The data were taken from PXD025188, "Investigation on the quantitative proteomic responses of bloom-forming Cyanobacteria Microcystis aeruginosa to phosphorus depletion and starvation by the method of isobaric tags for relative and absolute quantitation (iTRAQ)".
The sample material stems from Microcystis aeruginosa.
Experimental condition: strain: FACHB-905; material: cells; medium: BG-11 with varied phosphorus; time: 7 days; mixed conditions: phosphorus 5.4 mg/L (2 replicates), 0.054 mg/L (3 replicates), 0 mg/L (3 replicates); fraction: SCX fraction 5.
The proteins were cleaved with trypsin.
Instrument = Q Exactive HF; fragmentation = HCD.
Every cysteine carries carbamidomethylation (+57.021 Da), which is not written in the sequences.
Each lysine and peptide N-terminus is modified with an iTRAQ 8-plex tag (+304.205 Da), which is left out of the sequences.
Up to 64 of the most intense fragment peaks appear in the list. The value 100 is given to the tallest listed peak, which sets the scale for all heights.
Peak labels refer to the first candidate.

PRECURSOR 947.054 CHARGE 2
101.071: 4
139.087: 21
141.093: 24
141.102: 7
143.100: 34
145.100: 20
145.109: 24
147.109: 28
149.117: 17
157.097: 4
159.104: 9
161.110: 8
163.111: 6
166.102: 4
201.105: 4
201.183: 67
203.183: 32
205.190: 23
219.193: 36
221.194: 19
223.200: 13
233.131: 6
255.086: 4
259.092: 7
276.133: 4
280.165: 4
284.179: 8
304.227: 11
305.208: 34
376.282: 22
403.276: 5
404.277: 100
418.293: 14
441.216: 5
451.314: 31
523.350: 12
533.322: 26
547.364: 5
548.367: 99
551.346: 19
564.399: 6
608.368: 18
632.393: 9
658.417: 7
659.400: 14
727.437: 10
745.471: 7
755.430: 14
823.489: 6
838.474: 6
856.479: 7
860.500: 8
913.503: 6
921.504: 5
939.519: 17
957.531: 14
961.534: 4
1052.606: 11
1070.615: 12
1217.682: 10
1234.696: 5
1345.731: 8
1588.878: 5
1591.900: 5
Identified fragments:
ion	m/z
y1 +K	451.314
y2 +P	548.367
y4 +FQ	823.489
b1 +V	404.277
b2 +F	551.346
b3 +G	608.368
b4 +F	755.430
b5 +T	856.479
b6 +T	957.531
b7 +L	1070.615
b8 +F	1217.682
b9 +Q	1345.731
y3-H2O	658.417
y3-NH3	659.400
b5-H2O	838.474
b6-H2O	939.519
b7-H2O	1052.606
a1	376.282
a2	523.350
a4	727.437
internal-FQ	276.133
Imm-Q	101.071
tag ion	305.208
Match: VFGFTTLFQPK
Reliability: very high, 99%
Chemical formula: C78[13C]14H141N19[15N]2O21
Monoisotopic mass: 1892.1021 Da
Explained intensity: 46%
Bonds covered: 10 of 10
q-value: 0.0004
Source protein: S-layer region-like (MAE_31270, B0JL10)
Organism: Microcystis aeruginosa